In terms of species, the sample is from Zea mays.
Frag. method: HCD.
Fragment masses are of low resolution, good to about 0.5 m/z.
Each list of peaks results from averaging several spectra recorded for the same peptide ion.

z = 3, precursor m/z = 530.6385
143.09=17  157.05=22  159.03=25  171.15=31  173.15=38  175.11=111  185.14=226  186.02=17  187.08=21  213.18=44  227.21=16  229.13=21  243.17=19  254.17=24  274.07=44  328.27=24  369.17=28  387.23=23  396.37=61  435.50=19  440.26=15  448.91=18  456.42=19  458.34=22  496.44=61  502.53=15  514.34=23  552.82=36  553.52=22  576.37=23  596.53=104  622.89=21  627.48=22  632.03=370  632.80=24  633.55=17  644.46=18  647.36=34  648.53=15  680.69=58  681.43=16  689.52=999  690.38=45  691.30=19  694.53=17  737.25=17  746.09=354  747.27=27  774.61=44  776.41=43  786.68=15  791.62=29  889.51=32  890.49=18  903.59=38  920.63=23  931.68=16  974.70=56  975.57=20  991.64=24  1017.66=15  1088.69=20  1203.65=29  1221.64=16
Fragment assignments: y1 (175.11), a2 (185.14), b2 (213.18), b3 (328.27), y6++ (396.37), y8++ (496.44), y4-NH3 (514.34), y9++ (552.82), y10++ (596.53), y5-NH3 (627.48), y11++ (632.03), y12++ (689.52), y13++ (746.09), y6 (791.62), y7 (920.63), y8 (991.64)
Peptide call: VLDASIAEFISLRR (confident)
Modifications: none; Calculated mass: 1588.8937 Da; Matched intensity: 68%; Bonds covered: 9 of 13